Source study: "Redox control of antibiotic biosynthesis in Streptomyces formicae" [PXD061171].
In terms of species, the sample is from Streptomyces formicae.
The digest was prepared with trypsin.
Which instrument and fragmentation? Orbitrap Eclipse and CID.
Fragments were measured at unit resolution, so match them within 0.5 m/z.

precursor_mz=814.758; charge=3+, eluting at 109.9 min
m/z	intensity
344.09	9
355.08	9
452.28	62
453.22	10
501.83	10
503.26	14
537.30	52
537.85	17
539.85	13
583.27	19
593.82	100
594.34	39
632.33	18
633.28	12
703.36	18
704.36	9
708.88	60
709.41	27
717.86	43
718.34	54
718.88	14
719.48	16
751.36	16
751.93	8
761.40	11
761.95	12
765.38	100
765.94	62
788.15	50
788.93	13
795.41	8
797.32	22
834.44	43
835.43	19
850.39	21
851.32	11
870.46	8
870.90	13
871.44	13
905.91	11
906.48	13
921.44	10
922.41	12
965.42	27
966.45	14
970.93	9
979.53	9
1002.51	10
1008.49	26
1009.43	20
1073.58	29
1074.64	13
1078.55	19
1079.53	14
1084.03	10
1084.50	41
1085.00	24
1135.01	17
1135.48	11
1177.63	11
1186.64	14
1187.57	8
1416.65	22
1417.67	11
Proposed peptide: (+304.21)-NTINTMVDQLSAFAEQVTR
P(correct): 45%
Also possible: (+304.21)-NTLNTMVDQLSAFAEQVTR 45%
Leucine and isoleucine cannot be told apart here.
Measured neutral mass: 2441.252 Da
Fragment ions (best match): 503.26 = y4 | 632.33 = y5 | 703.36 = y6 | 850.39 = y7 | 921.44 = y8 | 1008.49 = y9 | 979.53 = b6 | 1078.55 = b7 | 718.34 = b10^2 | 761.40 = b11^2 | 870.90 = b13^2 | 970.93 = b15^2 | 1084.50 = b17^2 | 1135.01 = b18^2 | 708.88 = b10-H2O^2 | 788.15 = b12-H2O^2 | 905.91 = b14^2 or y16^2 | 704.36 = y6 iso1 | 851.32 = y7 iso1 | 1009.43 = y9 iso1 | 1079.53 = b7 iso1